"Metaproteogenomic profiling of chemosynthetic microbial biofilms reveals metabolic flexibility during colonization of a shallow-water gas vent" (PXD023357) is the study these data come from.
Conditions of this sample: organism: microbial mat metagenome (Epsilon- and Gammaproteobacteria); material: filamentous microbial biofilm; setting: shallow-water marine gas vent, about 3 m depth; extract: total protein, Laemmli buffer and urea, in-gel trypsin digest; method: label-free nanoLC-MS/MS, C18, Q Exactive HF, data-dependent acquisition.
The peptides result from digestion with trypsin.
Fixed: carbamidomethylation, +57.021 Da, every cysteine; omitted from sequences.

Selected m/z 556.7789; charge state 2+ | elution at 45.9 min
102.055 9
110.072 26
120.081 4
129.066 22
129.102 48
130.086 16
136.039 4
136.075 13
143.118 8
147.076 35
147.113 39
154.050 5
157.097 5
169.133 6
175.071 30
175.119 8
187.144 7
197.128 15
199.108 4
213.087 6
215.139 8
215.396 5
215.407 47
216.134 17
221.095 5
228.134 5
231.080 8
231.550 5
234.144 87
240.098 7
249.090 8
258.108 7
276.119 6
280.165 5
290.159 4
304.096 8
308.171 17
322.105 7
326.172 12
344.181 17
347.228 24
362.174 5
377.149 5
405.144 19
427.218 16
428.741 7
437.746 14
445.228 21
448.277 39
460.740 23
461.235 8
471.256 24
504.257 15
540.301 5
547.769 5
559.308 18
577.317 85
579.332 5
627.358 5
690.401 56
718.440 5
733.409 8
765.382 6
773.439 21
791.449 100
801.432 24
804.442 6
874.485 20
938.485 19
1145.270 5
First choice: SSM(+15.99)TIETISK
Estimated confidence: 99%
PTMs: oxidation on M3; Formula: C45H81N11O19S; Monoisotopic mass: 1111.5431 Da; Precursor error: +0.1 ppm; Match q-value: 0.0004; Order taken from the database: none
Fragment assignments:
102.055 immonium E
129.102 y1-H2O+
130.086 y1-NH3+
147.076 a2+
147.113 y1+
175.071 b2+
187.144 TI-CO internal
197.128 TI-H2O internal
215.139 TI internal
216.134 y2-H2O+
221.095 M(+15.99)T-CO internal
231.080 M(+15.99)T-H2O internal
234.144 y2+
249.090 M(+15.99)T internal
258.108 b3-CH4SO+
304.096 b3-H2O+
322.105 b3+
326.172 TIE-H2O internal
344.181 TIE internal
347.228 y3+
362.174 M(+15.99)TI internal
405.144 b4-H2O+
445.228 TIET internal
448.277 y4+
460.740 y8-H2O++
461.235 y8-NH3++
504.257 y9-H2O++
547.769 p-H2O++
559.308 y5-H2O+
577.317 y5+
690.401 y6+
773.439 y7-H2O+
791.449 y7+
874.485 y8-CH4SO+
938.485 y8+